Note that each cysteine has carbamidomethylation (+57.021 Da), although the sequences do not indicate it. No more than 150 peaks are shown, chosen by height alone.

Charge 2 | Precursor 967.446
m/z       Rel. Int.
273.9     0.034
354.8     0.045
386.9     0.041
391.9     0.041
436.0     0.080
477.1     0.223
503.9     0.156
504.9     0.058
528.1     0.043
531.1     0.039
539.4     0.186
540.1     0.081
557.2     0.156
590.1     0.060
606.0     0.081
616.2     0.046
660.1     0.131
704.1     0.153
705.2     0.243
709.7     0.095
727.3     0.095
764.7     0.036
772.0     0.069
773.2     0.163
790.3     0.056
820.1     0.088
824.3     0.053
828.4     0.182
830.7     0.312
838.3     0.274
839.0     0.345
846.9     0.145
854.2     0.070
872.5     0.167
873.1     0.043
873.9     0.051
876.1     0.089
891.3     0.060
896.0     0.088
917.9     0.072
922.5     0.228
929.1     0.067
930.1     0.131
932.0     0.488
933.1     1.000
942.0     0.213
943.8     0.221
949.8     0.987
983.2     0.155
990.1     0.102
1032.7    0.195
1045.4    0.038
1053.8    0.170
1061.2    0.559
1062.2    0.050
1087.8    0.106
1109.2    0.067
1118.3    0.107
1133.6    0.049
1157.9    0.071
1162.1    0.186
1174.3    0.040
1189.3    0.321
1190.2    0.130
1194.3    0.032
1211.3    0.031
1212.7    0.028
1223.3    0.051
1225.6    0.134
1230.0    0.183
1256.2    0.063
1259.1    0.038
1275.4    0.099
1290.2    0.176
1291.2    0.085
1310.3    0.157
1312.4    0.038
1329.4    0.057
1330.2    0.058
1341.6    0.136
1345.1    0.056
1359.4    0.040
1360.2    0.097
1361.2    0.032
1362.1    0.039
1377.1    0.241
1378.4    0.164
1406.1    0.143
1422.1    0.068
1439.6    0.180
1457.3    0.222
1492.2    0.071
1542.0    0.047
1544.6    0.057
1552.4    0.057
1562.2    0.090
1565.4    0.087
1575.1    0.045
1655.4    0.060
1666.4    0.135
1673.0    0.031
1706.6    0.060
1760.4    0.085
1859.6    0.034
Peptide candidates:
- EQIGESTQQGGNVESTNR (very strong, 99%)
Calculated monoisotopic mass: 1932.8773 Da | Matched intensity: 34% | Taxon: Ceratopteris richardii | Neutral mass: 1932.877 Da | Order not fixed by the main ion series: E1-Q2, I3-E5, G11-N12, S15-R18
Labelled peaks:
  477.1 y4
  606.0 y5
  705.2 y6
  876.1 y8
  933.1 y9
  1061.2 y10
  531.1 y10²⁺
  1189.3 y11
  1290.2 y12
  1377.1 y13
  839.0 y16²⁺
  557.2 b5
  873.1 b8
  1457.3 b14
  1359.4 y13-H2O
  1360.2 y13-NH3
  540.1 b5-NH3
  983.2 b9-H2O
  1211.3 b12-H2O
  1310.3 b13-H2O
  1062.2 y10 13C
  1190.2 y11 13C
  1291.2 y12 13C
  1361.2 y13-NH3 13C

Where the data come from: Sampled organism(s): Ceratopteris richardii. Recorded for this sample: run type: fraction series; material: frond extract; extract: native extract, size exclusion chromatography. The digesting enzyme was trypsin. The mass spectrometer used for acquisition was Orbitrap Fusion. Fragments were measured at unit resolution, so match them within 0.5 m/z.